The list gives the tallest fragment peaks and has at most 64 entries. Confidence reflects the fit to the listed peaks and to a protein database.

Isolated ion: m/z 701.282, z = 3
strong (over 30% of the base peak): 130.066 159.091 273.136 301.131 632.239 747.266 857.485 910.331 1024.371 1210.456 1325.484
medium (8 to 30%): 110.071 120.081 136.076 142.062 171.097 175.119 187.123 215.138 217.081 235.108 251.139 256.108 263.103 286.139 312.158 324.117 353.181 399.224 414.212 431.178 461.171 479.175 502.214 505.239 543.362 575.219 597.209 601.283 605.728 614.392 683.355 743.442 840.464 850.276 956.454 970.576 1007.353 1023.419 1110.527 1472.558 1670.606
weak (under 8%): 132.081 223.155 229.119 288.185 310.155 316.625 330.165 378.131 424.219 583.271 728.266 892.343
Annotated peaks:
175.119	y1 +R
324.117	y2 +C[Methylthio]
461.171	y3 +H
575.219	y4 +N
632.239	y5 +G
316.625	y5^2
747.266	y6 +D
910.331	y7 +Y
1024.371	y8 +N
1210.456	y9 +W
605.728	y9^2
1325.484	y10 +D
1472.558	y11 +F
301.131	b2 +NW
414.212	b3 +L
1007.353	y8-NH3
597.209	y9-NH3^2
728.266	y11-NH3^2
1670.606	y13-H2O
892.343	y14-H2O^2
273.136	a2
215.138	internal LT
217.081	internal TD
235.108	internal DF-CO
263.103	internal DF
312.158	internal LTD-H2O
330.165	internal LTD
378.131	internal DFD
479.175	internal TDFD
110.071	immonium H
120.081	immonium F
136.076	immonium Y
159.091	immonium W
Best candidate: NWLTDFDWNYDGNHC[Methylthio]R
Confidence: 0.99
Modifications: methylthio (MMTS) blocking on C15 | Explained intensity: 68% | Bond coverage: 13 of 15 | Residues whose order the peaks leave open: N1-W2, T4-D5
Probable second peptide in the scan: HLLGFDTGDATLNEAAAILR, charge 3, m/z 700.04; its peaks: y5 543.362, b6 683.355, y7 743.442, y8 857.485, b9 956.454

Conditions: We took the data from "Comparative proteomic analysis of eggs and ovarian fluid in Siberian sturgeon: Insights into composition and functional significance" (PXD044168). The sample was obtained from Acipenser baerii. The digestion used trypsin. The instrument was Orbitrap Exploris 480.